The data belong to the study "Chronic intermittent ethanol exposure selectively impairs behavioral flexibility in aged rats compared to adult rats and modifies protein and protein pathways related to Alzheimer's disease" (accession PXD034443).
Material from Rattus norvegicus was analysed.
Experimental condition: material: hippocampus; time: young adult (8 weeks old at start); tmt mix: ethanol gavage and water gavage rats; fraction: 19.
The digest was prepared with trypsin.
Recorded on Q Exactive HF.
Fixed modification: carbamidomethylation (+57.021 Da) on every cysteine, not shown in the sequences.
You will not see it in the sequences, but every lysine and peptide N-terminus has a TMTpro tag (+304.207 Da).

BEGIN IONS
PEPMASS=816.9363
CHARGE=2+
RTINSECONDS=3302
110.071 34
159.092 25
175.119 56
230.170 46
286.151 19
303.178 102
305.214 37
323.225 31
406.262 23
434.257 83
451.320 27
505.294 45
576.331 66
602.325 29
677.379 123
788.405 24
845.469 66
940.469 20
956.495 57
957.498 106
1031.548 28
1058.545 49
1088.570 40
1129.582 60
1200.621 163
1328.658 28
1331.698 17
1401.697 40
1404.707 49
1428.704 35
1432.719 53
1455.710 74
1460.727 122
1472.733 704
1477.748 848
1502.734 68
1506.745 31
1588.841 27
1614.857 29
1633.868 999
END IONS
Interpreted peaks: 175.119 [y1 +R], 303.178 [y2 +Q], 602.325 [y5 +GLE], 788.405 [y6 +W], 956.495 [y8 +PA], 434.257 [b1 +E], 505.294 [b2 +A], 576.331 [b3 +A], 677.379 [b4 +T], 845.469 [b6 +PA], 1031.548 [b7 +W], 1088.570 [b8 +G], 286.151 [y2-17], 406.262 [a1], 159.092 [imm W], 305.214 [tag ion]
Candidates, best first:
1) EAATPAWGLEQR - very strong
Formula: C66[13C]7H114N18[15N]2O22 | Calculated monoisotopic mass: 1631.8592 Da | Explained intensity: 18% | Cleavages seen: 9 of 11 | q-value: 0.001 | Measured neutral mass: 1631.858 Da